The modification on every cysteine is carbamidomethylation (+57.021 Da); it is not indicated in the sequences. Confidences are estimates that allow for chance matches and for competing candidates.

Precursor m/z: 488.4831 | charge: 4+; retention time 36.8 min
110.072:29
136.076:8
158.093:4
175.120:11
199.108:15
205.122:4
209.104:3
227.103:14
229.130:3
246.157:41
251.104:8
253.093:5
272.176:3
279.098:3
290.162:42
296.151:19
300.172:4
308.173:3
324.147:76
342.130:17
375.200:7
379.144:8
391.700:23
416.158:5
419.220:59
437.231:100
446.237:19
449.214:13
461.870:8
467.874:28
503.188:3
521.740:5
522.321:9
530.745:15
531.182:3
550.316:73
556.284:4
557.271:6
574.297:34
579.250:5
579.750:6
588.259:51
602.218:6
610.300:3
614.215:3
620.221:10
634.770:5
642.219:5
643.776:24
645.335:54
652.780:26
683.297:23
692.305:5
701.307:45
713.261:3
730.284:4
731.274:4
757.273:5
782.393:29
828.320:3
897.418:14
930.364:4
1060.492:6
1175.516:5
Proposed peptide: HWILPQ[Deamidated]DYDHAQAEAR
How sure: confident, 99%
Elemental formula: C87H123N25O27
Calculated monoisotopic mass: 1949.9020 Da
Precursor mass error: +0.6 ppm
Cleavages seen: 14 of 15
Source protein: Reticulocalbin-1 (RCN1, Q15293)
Organism: Homo sapiens
Order not fixed by the main ion series: H1-W2
Explained peaks: 437.231 b3; 324.147 b2; 550.316 b4; 419.220 b3-H2O; 645.335 y6; 588.259 y10²⁺; 701.307 y12²⁺; 246.157 y2; 574.297 y5; 782.393 y7; 110.072 immonium H; 467.874 y12³⁺; 652.780 y11²⁺; 643.776 y11-H2O²⁺; 391.700 y7²⁺; 296.151 a2; 446.237 y4; 342.130 internal-PQ[Deamidated]D; 199.108 internal-PQ[Deamidated]-CO; 530.745 y9²⁺; 897.418 y8; 227.103 internal-PQ[Deamidated]; 449.214 y8²⁺; 175.120 y1; 620.221 internal-PQ[Deamidated]DYD; 522.321 a4; 251.104 internal-DY-CO; 136.076 immonium Y; 375.200 y3; 579.750 y10-NH3²⁺; 1060.492 y9; 557.271 y5-NH3; 253.093 internal-DH; 579.250 y10-H2O²⁺; 1175.516 y10; 692.305 y12-H2O²⁺; 521.740 y9-H2O²⁺; 416.158 internal-YDH; 300.172 internal-WI; 556.284 y5-H2O; 158.093 y1-NH3; 229.130 y2-NH3; 531.182 internal-DYDH; 272.176 internal-WI-CO; 209.104 internal-HA; 279.098 internal-DY

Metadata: Organism: Homo sapiens. enzyme=trypsin. Fragmentation method: HCD.